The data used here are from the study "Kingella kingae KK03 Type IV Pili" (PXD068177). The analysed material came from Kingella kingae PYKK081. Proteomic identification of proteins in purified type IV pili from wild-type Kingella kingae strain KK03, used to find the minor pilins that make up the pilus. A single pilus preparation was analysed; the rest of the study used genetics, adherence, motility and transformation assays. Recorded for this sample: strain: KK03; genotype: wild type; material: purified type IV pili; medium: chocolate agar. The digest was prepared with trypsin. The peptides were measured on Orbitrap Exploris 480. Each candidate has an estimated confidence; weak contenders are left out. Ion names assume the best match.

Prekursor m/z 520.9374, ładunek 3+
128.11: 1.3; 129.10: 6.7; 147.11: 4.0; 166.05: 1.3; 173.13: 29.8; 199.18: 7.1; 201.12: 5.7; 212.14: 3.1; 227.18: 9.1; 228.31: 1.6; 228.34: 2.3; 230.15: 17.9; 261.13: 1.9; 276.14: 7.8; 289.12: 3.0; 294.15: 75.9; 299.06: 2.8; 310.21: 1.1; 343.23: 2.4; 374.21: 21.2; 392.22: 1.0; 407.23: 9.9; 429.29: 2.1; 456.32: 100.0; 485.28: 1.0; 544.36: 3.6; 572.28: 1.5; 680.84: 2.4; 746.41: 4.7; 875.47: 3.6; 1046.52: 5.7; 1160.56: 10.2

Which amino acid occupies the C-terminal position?
Lysine, written K.

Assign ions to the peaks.
m/z 129.10: y1-H2O
m/z 147.11: y1
m/z 173.13: a2
m/z 201.12: b2
m/z 544.36: y5
m/z 572.28: y11-NH3++
m/z 680.84: y13++
m/z 746.41: y7
m/z 875.47: y8
m/z 1046.52: y10
m/z 1160.56: y11

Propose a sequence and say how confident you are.
TVSINGNESDAAVRK
Est. probability: 99%

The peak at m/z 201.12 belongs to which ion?
m/z 201.12 is assigned as b2, that is, the first 2 residues (TV), charge 1+.

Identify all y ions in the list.
y1, y5, y7, y8, y10, y11 and y13.